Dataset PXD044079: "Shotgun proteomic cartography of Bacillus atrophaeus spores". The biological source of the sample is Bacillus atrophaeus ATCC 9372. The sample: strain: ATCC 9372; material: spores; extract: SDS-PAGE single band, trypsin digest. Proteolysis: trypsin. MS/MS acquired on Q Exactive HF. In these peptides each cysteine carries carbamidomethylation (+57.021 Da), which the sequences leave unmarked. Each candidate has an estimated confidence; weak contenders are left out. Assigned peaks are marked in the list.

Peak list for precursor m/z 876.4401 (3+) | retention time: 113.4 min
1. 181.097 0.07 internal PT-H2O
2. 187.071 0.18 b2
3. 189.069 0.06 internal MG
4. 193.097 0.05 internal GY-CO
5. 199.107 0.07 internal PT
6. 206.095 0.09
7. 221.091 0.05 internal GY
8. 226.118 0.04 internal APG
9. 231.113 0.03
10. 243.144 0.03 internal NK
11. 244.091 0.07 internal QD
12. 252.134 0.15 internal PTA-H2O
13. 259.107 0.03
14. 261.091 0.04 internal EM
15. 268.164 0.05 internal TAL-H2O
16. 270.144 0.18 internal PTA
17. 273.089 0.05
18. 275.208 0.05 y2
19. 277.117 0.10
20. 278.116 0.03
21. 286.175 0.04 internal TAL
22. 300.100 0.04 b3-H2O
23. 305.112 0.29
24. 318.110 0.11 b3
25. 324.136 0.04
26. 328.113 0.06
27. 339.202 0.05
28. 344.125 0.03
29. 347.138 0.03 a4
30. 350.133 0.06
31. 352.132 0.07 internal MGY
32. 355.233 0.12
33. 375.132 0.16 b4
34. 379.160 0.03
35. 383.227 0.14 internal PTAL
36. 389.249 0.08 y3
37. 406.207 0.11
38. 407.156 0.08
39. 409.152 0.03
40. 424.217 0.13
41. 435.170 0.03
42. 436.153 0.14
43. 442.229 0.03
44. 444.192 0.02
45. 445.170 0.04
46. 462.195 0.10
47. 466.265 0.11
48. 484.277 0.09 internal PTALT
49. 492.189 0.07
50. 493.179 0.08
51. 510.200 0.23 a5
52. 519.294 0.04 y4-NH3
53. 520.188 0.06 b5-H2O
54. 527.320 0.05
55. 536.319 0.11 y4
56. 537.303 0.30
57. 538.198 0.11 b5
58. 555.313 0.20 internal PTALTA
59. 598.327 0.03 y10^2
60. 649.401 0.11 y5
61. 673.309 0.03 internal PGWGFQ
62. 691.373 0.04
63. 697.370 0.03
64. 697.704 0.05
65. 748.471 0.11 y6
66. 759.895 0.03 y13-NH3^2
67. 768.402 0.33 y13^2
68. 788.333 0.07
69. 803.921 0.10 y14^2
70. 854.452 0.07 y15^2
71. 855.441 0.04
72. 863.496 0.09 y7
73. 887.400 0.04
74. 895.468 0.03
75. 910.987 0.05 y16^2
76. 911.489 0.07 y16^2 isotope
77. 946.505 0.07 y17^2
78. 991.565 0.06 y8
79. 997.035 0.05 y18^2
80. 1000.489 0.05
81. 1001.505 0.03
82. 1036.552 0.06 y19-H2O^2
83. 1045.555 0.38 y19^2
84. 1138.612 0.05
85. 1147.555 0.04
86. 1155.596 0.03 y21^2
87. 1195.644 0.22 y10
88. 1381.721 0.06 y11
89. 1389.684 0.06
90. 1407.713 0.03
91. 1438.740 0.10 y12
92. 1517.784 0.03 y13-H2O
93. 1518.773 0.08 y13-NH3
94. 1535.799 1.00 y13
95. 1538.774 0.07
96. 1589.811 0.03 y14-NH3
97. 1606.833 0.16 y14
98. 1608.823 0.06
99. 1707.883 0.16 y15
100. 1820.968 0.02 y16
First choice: GEMGYPTALTAPGWGFQDVLFNKK
Confidence: very high, 99%
Molecular formula: C122H179N29O34S
Share of listed intensity explained: 67%
Cleavages seen: 20 of 23
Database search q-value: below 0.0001
Protein: 2-methylcitrate dehydratase (prpD, A0ABM5LYS3)
Neutral mass: 2626.298 Da
Residues whose order the peaks leave open: G1-E2, G15-F16